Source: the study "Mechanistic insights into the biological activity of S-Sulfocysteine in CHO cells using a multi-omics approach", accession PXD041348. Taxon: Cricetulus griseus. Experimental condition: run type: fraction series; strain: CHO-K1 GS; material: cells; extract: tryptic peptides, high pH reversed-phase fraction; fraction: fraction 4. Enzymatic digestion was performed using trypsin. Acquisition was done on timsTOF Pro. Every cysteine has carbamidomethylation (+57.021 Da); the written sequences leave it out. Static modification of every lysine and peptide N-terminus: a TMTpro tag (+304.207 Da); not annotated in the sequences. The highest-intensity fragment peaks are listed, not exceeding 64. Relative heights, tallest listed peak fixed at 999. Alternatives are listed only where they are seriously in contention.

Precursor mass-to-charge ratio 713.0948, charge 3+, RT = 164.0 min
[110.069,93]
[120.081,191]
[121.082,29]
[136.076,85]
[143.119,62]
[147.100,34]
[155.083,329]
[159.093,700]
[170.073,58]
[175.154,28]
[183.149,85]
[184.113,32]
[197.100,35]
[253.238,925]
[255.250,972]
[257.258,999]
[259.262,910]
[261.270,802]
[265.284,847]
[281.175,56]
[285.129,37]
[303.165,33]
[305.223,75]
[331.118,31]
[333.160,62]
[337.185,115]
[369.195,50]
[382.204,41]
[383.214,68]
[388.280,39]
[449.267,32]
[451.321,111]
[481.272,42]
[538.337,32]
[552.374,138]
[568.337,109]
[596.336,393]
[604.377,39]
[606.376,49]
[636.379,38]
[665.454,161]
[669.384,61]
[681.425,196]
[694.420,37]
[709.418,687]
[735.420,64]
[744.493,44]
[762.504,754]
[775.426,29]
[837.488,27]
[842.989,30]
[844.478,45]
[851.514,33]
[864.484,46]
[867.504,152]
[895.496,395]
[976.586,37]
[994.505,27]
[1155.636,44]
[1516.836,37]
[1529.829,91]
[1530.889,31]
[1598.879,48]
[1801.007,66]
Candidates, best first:
1. SGFLWPGLNVPLTK: confident
Mods: only the fixed ones
Chemical formula: C90[13C]14H163N19[15N]4O24
Monoisotopic mass: 2136.2592 Da
Share of listed intensity explained: 34%
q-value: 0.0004
Protein: Small ribosomal subunit protein uS5m (Mrps5, G3H025)
Residues: 138-151
Organism: Cricetulus griseus
Neutral mass: 2136.263 Da
Identified fragments: [(120.081, "immonium F"), (159.093, "immonium W"), (449.267, "b2"), (451.321, "y1"), (552.374, "y2"), (568.337, "a3"), (596.336, "b3"), (665.454, "y3"), (681.425, "a4"), (709.418, "b4"), (744.493, "y4-H2O"), (762.504, "y4"), (867.504, "a5"), (895.496, "b5")]